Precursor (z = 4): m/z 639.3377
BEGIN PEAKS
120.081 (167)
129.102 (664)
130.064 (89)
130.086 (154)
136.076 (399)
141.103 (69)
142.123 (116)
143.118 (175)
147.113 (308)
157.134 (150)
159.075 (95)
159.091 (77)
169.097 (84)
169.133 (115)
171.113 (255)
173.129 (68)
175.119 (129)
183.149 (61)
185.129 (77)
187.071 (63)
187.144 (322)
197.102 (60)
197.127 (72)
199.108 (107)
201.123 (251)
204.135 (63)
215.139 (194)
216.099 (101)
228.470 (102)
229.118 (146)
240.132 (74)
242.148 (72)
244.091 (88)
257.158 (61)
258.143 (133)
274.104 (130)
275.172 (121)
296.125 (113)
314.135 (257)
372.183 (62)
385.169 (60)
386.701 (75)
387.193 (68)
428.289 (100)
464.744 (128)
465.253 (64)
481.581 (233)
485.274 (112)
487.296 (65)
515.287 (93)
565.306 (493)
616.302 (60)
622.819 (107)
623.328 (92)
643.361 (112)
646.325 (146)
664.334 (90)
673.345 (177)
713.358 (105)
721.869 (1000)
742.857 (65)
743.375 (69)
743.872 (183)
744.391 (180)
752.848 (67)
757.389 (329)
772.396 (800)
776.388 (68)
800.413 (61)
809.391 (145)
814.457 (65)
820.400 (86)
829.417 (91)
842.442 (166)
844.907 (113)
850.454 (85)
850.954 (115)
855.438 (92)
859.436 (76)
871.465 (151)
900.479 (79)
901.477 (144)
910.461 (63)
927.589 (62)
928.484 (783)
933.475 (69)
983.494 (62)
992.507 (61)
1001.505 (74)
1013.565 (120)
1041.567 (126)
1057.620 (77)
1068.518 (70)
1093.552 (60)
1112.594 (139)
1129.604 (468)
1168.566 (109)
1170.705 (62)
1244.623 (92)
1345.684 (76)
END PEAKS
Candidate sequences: {"LRQTSGEVGLAPTDPVLREMEQK": "99%"}
Mods: none | Formula: C108H184N32O37S | Calculated monoisotopic mass: 2553.3221 Da | Mass error: -0.2 ppm | Backbone bonds with an ion: 13 of 22 | Source protein: E3 ubiquitin-protein ligase RNF169 (RNF169, Q8NCN4) | Protein positions: 640-662 | Measured neutral mass: 2553.322 Da | Order taken from the database: L1-G6, P15-V16, R18-E21
Peaks accounted for:
mz,ion
129.102,y1-18
130.086,y1-17
141.103,AP-28 internal
143.118,GL-28 internal
147.113,y1
157.134,LA-28 internal
159.075,GE-28 internal
169.097,AP internal
169.133,PV-28 internal
171.113,GL internal
185.129,LA internal
187.071,GE internal
197.127,PV internal
199.108,PT internal
201.123,EV-28 internal
229.118,EV internal
258.143,y2-17
274.104,SGE internal
275.172,y2
296.125,PTD-18 internal
314.135,PTD internal
385.169,APTD internal
386.701,b7(2+)
387.193,y3-17
464.744,b9(2+)
481.581,y12(3+)
565.306,y9(2+)
622.819,y10(2+)
643.361,b6
664.334,y11-18(2+)
673.345,y11(2+)
721.869,y12(2+)
757.389,y13(2+)
772.396,b7
820.400,y6
842.442,y15(2+)
871.465,b8
928.484,b9
933.475,y7
1041.567,b10
1112.594,b11
1129.604,y9
1244.623,y10
1345.684,y11

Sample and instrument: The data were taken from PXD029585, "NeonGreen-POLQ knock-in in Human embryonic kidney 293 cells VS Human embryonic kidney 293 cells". The sample was obtained from Homo sapiens. Experimental condition: strain: HEK-293T; material: nuclear extract; extract: mNeonGreen-Trap immunoprecipitation. Protein cleavage by trypsin. Fragmentation: HCD; instrument: Orbitrap Exploris 480.